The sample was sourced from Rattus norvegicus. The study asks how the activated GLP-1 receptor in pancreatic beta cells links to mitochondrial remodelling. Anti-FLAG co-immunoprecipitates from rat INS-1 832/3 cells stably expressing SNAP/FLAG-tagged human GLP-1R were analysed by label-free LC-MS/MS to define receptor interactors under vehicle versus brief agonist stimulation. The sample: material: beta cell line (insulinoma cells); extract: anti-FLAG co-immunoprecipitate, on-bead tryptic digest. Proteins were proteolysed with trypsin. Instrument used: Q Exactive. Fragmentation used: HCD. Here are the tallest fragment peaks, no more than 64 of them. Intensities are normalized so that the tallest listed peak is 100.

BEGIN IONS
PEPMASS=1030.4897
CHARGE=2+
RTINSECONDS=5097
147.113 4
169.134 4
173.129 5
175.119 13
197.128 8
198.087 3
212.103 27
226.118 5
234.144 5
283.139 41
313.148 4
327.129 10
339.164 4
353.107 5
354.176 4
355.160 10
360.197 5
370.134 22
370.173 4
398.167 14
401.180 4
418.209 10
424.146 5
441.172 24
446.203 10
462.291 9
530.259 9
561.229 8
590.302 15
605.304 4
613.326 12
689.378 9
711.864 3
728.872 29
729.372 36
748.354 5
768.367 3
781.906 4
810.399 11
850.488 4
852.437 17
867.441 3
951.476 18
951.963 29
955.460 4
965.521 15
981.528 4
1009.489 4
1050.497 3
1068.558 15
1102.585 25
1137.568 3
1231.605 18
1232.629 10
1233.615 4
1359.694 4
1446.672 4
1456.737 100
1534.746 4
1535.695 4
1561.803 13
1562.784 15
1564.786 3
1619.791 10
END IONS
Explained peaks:
| m/z | ion |
|---|---|
| 175.119 | y1 |
| 212.103 | internal PN |
| 226.118 | internal PQ |
| 283.139 | internal PNA |
| 353.107 | b3-17 |
| 355.160 | internal PQE |
| 360.197 | y3 |
| 370.134 | b3 |
| 424.146 | b4-17 |
| 441.172 | b4 |
| 446.203 | internal PNAY |
| 590.302 | y5 |
| 605.304 | internal PQEHL |
| 689.378 | y6 |
| 728.872 | y12(2+) |
| 729.372 | y12(2+) 13C |
| 768.367 | internal PQEHLY |
| 810.399 | y13(2+) |
| 852.437 | y7 |
| 951.476 | y16(2+) |
| 965.521 | y8 |
| 1102.585 | y9 |
| 1231.605 | y10 |
| 1359.694 | y11 |
| 1456.737 | y12 |
| 1619.791 | y13 |
Plausible peptides:
* (carb)-DPNAYPQEHLYVMVNAR [85%]
Calculated monoisotopic mass: 2058.9582 Da | Error: +3.2 ppm | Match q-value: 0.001 | Source protein: Methylosome subunit pICln (Clns1a, Q04753) | Species: Rattus norvegicus | Neutral mass: 2058.965 Da | Residues whose order the peaks leave open: P2-N3, M13-V14, N15-A16